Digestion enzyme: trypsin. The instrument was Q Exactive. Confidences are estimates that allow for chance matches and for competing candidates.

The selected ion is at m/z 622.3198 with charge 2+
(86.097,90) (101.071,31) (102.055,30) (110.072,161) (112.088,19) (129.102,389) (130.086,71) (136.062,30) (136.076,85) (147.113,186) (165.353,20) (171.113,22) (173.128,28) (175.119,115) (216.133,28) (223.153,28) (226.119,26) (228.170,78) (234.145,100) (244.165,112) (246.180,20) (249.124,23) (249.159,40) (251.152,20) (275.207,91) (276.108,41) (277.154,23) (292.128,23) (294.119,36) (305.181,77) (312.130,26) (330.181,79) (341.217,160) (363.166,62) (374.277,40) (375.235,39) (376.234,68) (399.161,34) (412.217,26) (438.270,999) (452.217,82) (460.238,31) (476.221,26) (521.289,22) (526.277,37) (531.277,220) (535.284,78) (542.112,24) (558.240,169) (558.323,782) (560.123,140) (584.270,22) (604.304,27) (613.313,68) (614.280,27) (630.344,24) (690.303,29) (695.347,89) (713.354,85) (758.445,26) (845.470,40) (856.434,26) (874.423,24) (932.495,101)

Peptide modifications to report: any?
Modifications to report: none.

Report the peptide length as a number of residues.
Peptide length = 12 residues.

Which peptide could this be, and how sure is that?
SSHSSKVPEASK
P(correct): 0.99
Other possibilities: none found

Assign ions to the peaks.
129.102 = y1-H2O, 531.277 = y5, 147.113 = y1, 110.072 = imm(H), 932.495 = y9, 234.145 = y2, 695.347 = b7-H2O, 713.354 = b7, 535.284 = y10++, 305.181 = y3, 130.086 = y1-NH3, 613.313 = p-H2O++, 845.470 = y8, 526.277 = y10-H2O++, 294.119 = b3-H2O, 399.161 = b4, 102.055 = imm(E), 216.133 = y2-H2O, 614.280 = b6, 758.445 = y7, 312.130 = b3, 630.344 = y6

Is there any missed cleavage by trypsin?
The missed-cleavage count is 1, with no cut after K6.

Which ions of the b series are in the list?
b3, b4, b6 and b7.